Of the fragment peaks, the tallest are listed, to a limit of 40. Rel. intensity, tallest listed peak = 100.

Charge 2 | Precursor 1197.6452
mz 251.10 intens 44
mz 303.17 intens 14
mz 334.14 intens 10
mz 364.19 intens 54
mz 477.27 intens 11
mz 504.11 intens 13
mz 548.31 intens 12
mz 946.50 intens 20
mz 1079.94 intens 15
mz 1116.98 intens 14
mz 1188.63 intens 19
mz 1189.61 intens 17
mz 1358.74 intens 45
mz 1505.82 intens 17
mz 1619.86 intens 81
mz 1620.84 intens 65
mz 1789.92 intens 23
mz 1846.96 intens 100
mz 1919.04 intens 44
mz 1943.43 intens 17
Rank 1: SYIIAGGLGGFGLELAQW(diox)LIQR
Chance of being right: 35%
Peak identities: {"b2": 251.10, "y2": 303.17, "b3": 364.19, "b4": 477.27, "b5": 548.31, "y7": 946.50, "y9": 1188.63, "y11": 1358.74, "y12": 1505.82, "y14": 1619.86, "y17": 1846.96}

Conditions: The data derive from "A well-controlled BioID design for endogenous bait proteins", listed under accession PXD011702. The biological material was derived from Homo sapiens. Recorded for this sample: strain: HCT116; material: cells; treatment: doxorubicin and biotin; dose: doxorubicin 1 µM; biotin 50 µM; time: 24 h; medium: McCoy's 5A with dialyzed FBS; extract: streptavidin enrichment of biotinylated proteins. Protein cleavage by trypsin. MS instrument: Q Exactive. Where isotope peaks gave a fragment's charge, it was converted to its singly charged m/z.